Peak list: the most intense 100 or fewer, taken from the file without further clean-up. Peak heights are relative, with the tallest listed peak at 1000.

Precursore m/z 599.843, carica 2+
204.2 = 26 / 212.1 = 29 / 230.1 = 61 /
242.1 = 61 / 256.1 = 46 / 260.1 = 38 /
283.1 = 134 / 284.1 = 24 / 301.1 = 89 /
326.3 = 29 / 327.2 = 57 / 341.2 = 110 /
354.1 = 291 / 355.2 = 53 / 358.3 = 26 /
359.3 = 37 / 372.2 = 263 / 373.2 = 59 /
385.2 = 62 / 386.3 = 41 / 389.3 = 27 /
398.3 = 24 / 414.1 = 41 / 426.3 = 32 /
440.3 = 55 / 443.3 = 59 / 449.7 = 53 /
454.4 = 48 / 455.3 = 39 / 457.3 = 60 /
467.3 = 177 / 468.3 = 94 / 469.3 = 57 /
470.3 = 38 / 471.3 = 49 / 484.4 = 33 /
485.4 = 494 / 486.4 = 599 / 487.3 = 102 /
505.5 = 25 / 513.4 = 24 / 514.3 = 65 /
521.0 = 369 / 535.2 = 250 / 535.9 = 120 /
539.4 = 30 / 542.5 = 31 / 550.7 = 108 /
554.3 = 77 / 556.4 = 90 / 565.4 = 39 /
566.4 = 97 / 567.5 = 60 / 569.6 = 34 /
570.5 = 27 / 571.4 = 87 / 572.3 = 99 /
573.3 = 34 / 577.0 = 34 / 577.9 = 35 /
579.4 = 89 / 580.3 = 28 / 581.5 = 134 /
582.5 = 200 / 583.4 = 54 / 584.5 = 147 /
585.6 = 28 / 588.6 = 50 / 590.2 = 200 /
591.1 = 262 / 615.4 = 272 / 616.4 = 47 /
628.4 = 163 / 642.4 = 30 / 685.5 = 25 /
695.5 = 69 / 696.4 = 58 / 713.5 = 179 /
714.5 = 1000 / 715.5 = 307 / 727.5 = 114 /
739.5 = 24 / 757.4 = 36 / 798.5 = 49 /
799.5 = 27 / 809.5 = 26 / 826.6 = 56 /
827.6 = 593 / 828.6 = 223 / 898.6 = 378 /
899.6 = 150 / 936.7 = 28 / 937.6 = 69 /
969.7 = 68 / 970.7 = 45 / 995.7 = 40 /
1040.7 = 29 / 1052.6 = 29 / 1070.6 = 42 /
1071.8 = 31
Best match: SAAAAIVEPGKGK
Conf.: firm
Modifications: none
Monoisotopic mass: 1197.6717 Da
Cleavages seen: 10 of 12
Order taken from the database: S1-A2, G10-K11
Assigned peaks: 714.5 = y7, 486.4 = y5, 827.6 = y8, 485.4 = b6 or y10++, 898.6 = y9, 521.0 = y11++, 715.5 = y7 13C, 615.4 = y6, 372.2 = b5, 591.1 = precursor-H2O++, 828.6 = y8 13C, 713.5 = b8, 467.3 = b6-H2O, 899.6 = y9 13C, 584.5 = b7, 487.3 = y5 13C, 566.4 = b7-H2O, 556.4 = y12++ or a7, 301.1 = b4, 695.5 = b8-H2O, 969.7 = y10, 373.2 = b5 13C, 616.4 = y6 13C, 970.7 = y10 13C, 995.7 = b11, 1040.7 = y11, 212.1 = b3-H2O, 1052.6 = b12, 585.6 = b7 13C, 389.3 = y4, 204.2 = y2, 685.5 = a8

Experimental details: The sample: run type: fraction series; organism: Methanosaeta and Candidatus Velamenicoccus archaeovorus (enrichment culture); material: cells; medium: methanogenic medium with limonene as carbon source; fraction: gel slice 10. The sample was digested using trypsin. Instrument and fragmentation method: LTQ Orbitrap Velos, CID. Fragment tolerance: 0.5 m/z.